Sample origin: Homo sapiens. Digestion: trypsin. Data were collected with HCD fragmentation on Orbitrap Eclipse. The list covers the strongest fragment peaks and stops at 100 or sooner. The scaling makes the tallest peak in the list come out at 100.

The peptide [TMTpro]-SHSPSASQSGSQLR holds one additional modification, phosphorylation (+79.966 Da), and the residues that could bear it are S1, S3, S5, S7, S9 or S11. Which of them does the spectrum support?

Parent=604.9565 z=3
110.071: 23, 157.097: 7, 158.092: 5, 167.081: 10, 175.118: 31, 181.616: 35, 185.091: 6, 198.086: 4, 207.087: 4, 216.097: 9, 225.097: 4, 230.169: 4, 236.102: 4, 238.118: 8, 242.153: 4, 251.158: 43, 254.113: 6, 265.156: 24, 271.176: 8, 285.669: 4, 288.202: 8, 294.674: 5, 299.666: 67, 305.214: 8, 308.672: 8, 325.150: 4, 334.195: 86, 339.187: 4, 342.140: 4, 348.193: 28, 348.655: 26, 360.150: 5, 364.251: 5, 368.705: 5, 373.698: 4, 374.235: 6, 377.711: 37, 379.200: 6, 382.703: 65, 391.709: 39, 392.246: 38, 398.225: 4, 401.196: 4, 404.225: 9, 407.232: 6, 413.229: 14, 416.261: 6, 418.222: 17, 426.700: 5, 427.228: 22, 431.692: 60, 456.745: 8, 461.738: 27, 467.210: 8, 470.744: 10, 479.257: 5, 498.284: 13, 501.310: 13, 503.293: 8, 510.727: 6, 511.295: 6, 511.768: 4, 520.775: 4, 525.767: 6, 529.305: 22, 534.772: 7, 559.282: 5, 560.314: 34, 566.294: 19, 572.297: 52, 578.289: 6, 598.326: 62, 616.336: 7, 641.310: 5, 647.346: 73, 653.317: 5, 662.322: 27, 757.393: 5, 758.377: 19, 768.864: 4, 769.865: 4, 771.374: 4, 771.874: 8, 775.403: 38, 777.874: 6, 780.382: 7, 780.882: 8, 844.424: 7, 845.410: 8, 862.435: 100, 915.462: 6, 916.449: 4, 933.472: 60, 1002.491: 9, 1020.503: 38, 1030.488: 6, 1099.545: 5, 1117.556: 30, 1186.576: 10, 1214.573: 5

The modified residue is S3: [TMTpro]-SHS[Phospho]PSASQSGSQLR. Judged by b2++ at 265.156, b1 at 392.246 and b2 at 529.305, the fit is to S3 and not to S1. b3++ at 348.655, y10 at 1020.503 and y11 at 1117.556 can be matched with the modification on S3, but not with it on S5. Modification at S3 explains y8 at 862.435, y9 at 933.472 and y10 at 1020.503; modification at S7 does not.

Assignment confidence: secure
Fragment ions:
mz,ion
110.071,imm H
157.097,PS-CO internal
158.092,y1-NH3
167.081,PS-H2O internal
175.118,y1
185.091,PS internal
198.086,SQ-H2O internal
216.097,SQ internal
265.156,b2++
271.176,y2-NH3
288.202,y2
299.666,b3-H3PO4++
305.214,tag ion
348.193,b4-H3PO4++
348.655,b3++
360.150,SQSG internal
364.251,a1
379.200,y7-H2O++
391.709,b5-H3PO4++
392.246,b1
416.261,y3
427.228,b6-H3PO4++
431.692,b5-H2O++
467.210,b6-H2O++
470.744,b7-H3PO4++
501.310,a2
503.293,y4
510.727,b7-H2O++
511.295,b2-H2O
529.305,b2
534.772,b8-H3PO4++
559.282,y11++
560.314,y5
572.297,p-H3PO4+++
578.289,b9-H3PO4++
598.326,b3-H3PO4
647.346,y6
662.322,y13-H3PO4++
757.393,y7-H2O
758.377,y7-NH3
775.403,y7
844.424,y8-H2O
845.410,y8-NH3
862.435,y8
915.462,y9-H2O
916.449,y9-NH3
933.472,y9
1002.491,y10-H2O
1020.503,y10
1099.545,y11-H2O
1117.556,y11
1186.576,y12-H3PO4